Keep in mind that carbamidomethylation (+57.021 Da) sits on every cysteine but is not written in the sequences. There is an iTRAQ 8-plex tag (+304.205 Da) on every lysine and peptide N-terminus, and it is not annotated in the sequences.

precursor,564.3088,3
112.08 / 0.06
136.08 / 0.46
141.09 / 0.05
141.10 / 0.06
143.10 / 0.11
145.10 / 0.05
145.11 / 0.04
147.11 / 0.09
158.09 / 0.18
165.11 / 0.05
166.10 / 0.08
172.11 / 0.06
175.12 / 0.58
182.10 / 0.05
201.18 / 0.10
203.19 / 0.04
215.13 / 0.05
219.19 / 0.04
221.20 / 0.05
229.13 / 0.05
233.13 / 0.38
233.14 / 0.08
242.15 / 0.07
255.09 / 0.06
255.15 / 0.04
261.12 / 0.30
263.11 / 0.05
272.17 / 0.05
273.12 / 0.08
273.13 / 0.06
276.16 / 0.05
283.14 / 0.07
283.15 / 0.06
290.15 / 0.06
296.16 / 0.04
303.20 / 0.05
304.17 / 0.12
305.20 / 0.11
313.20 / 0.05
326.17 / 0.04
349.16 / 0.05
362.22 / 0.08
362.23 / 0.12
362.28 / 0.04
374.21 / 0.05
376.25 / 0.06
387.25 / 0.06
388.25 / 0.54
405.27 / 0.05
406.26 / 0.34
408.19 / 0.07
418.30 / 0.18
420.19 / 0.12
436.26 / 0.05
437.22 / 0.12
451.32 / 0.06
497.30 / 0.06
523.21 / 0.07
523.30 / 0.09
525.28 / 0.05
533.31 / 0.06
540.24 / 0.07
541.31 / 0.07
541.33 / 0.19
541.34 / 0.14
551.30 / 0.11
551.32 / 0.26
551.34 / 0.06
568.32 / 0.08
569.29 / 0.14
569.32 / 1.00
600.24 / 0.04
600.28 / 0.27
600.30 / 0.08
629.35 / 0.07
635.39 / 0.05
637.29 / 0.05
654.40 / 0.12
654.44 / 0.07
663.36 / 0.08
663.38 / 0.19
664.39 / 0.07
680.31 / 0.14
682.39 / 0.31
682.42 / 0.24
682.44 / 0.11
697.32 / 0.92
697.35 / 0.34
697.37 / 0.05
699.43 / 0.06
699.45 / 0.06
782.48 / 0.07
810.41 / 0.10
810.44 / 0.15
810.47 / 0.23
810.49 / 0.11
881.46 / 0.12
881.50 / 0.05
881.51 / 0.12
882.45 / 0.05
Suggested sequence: TYLQALPYFDR, firm, 99%
PTMs: only the fixed ones; Calculated mass: 1689.9033 Da; Matched intensity: 49%; Protein match: NADH dehydrogenase [ubiquinone] iron-sulfur protein 2, mitochondrial (NDUFS2, A0ABI7XYQ6); Location: 195-205; Taxon: Felis catus; Measured neutral mass: 1689.905 Da; Order taken from the database: Y8-F9
Explained peaks: 569.32 = b2+, 697.32 = y5+, 175.12 = y1+, 136.08 = Imm-Y, 233.13 = PY-CO internal, 406.26 = b1+, 261.12 = PY internal, 600.28 = y4+, 551.32 = b2-H2O+, 682.42 = b3+, 810.47 = b4+, 541.33 = a2+, 158.09 = y1-NH3+, 680.31 = y5-NH3+, 420.19 = y3-NH3+, 881.46 = y7+, 654.40 = a3+, 810.41 = y6+, 273.12 = y2-NH3+, 523.21 = PYFD internal, 408.19 = PYF internal, 664.39 = b3-H2O+, 290.15 = y2+, 881.50 = b5+

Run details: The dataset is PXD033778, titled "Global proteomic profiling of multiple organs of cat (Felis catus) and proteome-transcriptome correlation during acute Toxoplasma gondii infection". organism=Felis catus. Recorded for this sample: time: 7 days post-infection. Proteolysis was carried out with trypsin. Mass spectrometer used: TripleTOF 5600.